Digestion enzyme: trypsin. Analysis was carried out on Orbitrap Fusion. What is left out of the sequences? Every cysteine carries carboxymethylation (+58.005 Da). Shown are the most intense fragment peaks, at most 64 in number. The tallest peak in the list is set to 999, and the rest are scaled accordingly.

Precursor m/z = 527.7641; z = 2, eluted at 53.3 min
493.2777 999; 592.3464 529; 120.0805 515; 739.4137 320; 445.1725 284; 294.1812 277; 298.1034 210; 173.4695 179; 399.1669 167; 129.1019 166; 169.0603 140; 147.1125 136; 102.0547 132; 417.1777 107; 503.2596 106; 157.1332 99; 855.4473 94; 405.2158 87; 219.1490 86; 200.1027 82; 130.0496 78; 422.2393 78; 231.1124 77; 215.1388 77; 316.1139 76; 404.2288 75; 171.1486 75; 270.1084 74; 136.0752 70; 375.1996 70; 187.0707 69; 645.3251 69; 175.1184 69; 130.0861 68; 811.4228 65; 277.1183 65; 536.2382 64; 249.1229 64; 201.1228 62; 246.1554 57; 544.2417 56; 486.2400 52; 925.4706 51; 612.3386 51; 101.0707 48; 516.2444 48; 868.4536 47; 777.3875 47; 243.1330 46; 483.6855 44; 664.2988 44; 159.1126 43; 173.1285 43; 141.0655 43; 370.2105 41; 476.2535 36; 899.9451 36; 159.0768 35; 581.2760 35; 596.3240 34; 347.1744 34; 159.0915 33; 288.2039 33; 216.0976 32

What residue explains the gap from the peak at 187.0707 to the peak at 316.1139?
Delta = 129.0432; match: glutamate (E) (residue mass 129.0426).

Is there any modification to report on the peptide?
None.

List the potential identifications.
EGEFVAQFK (prob. 0.99)

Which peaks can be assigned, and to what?
493.2777: y4 | 592.3464: y5 | 120.0805: immonium F | 739.4137: y6 | 445.1725: b4-H2O | 294.1812: y2 | 298.1034: b3-H2O | 129.1019: y1-H2O | 169.0603: b2-H2O | 147.1125: y1 | 102.0547: a1 | 405.2158: y3-NH3 | 200.1027: internal AQ | 422.2393: y3 | 316.1139: b3 | 404.2288: y3-H2O | 187.0707: b2 | 130.0861: y1-NH3 | 277.1183: internal EF | 249.1229: internal EF-CO | 544.2417: b5-H2O | 925.4706: y8 | 101.0707: immonium Q | 868.4536: y7 | 370.2105: y6++ | 476.2535: y4-NH3 | 159.0768: a2

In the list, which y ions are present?
y1, y2, y3, y4, y5, y6, y7 and y8.

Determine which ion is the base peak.
Ion: y4. m/z: 493.2777. Corresponds to the last 4 residues (AQFK), charge 1+.

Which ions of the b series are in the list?
b2 and b3.

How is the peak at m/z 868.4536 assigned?
Ion: y7. m/z: 868.4536. Corresponds to the last 7 residues (EFVAQFK), charge 1+.